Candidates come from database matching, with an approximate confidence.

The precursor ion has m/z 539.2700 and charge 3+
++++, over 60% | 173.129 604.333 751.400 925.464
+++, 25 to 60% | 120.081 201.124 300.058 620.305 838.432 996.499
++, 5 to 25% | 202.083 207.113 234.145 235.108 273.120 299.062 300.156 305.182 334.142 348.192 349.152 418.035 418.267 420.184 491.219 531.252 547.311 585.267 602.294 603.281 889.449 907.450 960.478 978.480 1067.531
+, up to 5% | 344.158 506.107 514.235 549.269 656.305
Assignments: y2 234.145; y3 305.182; y4 418.267; y5 547.311; y6 604.333; y7 751.400; y8 838.432; y9 925.464; y10 996.499; y11 1067.531; b2 201.124; b3 348.192; b5 549.269; b6 620.305; y9-H2O 907.450; b5-H2O 531.252; b6-H2O 602.294; b6-NH3 603.281; a2 173.129; internal SN 202.083; internal FS-CO 207.113; internal FS 235.108; internal SNA 273.120; internal GEI 300.156; internal FGE 334.142; internal SNAA 344.158; internal FSN 349.152; imm F 120.081
Match: SLFSNAASSFGEIASK (0.99)
Mods: none
Calculated mass: 1614.7890 Da
Share of listed intensity explained: 86%
Bonds covered: 12 of 15
From protein: E3 SUMO-protein ligase RanBP2-like (LOC113492734, A0A7E5VD10)
Location: 2444-2459
Taxon: Trichoplusia ni
Order not shown by the fragments: S1-L2, S4-N5, S15-K16

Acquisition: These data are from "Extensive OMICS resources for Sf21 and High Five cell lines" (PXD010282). The study covers Spodoptera frugiperda and Trichoplusia ni. The sample: strain: High Five; material: cells; extract: tryptic peptides, high pH reversed-phase prefractionated; method: MaxQuant Andromeda peak list, HCD FTMS. Cleaved with trypsin. These are deconvoluted peaks, so an ion of higher charge, the precursor included, can appear at its 1+ m/z.